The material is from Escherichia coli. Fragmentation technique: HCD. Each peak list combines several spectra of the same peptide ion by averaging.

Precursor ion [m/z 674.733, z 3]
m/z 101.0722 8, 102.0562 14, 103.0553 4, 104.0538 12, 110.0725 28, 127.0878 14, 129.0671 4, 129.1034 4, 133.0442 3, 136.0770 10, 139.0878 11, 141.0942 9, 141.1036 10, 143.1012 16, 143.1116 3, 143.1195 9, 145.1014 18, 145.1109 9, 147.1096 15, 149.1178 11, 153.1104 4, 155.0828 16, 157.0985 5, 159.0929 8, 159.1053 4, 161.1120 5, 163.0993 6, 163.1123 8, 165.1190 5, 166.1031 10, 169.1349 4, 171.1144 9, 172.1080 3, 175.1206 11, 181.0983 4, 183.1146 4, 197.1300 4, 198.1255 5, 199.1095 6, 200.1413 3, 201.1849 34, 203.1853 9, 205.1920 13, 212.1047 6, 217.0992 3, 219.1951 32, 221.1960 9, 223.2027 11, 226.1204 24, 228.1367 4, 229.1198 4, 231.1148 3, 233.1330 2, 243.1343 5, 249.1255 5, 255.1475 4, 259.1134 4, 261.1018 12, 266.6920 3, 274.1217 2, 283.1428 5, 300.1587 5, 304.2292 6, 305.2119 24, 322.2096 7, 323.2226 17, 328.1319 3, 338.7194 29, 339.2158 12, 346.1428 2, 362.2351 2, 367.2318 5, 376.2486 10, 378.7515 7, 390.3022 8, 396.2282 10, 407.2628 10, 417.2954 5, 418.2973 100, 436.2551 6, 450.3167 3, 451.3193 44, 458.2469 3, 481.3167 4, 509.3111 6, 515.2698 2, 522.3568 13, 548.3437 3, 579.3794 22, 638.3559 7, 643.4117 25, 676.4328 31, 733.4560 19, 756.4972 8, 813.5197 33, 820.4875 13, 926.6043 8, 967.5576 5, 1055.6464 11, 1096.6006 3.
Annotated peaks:
  451.3193 y1 +K(itraq8)
  522.3568 y2 +A
  579.3794 y3 +G
  676.4328 y4 +P
  338.7194 y4++
  733.4560 y5 +G
  367.2318 y5++
  820.4875 y6 +S
  967.5576 y7 +F
  1096.6006 y8 +E
  418.2973 b1 +(itraq8)-L
  643.4117 b3 +PQ
  756.4972 b4 +L
  813.5197 b5 +G
  926.6043 b6 +I
  1055.6464 b7 +E
  390.3022 a1
  212.1047 int GPG
  226.1204 int PGA
  283.1428 int GPGA
  300.1587 int GIE
  396.2282 int PQLG
  509.3111 int PQLGI
  638.3559 int PQLGIE
  101.0722 imm. Q
  102.0562 imm. E
  305.2119 whole tag
  339.2158 y4++ isotope
Sequence: (itraq8)-LPQLGIEFSGPGAK(itraq8) - 99%
Matched intensity: 47%
Source protein: Stringent starvation protein A (sspA, P0ACA3)
Protein positions: 168-181
Species: Escherichia coli
Stretches of unproven order: P2-Q3